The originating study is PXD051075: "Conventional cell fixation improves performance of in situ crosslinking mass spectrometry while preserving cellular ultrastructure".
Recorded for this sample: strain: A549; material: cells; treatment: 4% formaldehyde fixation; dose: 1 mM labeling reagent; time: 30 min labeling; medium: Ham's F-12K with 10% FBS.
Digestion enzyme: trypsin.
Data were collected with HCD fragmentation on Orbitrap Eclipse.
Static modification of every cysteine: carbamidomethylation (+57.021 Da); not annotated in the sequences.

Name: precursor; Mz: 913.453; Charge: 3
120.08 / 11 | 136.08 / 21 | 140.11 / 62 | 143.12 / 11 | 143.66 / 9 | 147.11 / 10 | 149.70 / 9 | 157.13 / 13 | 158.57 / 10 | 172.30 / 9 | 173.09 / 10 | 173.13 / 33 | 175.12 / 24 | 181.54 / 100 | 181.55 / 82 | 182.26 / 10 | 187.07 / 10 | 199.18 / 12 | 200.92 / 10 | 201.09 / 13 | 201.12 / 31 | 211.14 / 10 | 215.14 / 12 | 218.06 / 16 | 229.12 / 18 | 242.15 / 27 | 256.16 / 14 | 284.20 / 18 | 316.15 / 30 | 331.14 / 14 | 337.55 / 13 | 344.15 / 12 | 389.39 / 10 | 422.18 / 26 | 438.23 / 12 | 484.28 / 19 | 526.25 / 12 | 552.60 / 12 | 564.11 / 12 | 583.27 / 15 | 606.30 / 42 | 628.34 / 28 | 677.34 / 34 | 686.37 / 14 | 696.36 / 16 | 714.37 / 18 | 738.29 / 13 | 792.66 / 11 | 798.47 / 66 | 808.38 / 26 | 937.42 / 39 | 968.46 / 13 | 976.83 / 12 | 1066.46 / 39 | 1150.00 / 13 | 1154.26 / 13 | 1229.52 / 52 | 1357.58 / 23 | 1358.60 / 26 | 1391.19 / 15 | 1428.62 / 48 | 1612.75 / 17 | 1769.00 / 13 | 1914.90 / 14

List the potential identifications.
SLDLDGIIAEVK[+56.0262]AQYEEMAK[+56.0262]CSR (very likely)

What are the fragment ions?
136.08 imm. Y, 173.13 a2, 175.12 y1, 201.12 b2, 284.20 internal-GII, 316.15 b3, 344.15 internal-DLD, 422.18 y3, 484.28 internal-AEVK[+56.0262], 526.25 b5-18, 583.27 b6-18, 606.30 y4, 677.34 y5, 686.37 a7, 696.36 b7-18, 714.37 b7, 808.38 y6, 937.42 y7, 1066.46 y8, 1229.52 y9, 1357.58 y10, 1428.62 y11, 1612.75 y12

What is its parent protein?
Keratin, type II cytoskeletal 7 (KRT7, P08729, Homo sapiens), residues 254 to 276.

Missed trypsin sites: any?
Zero.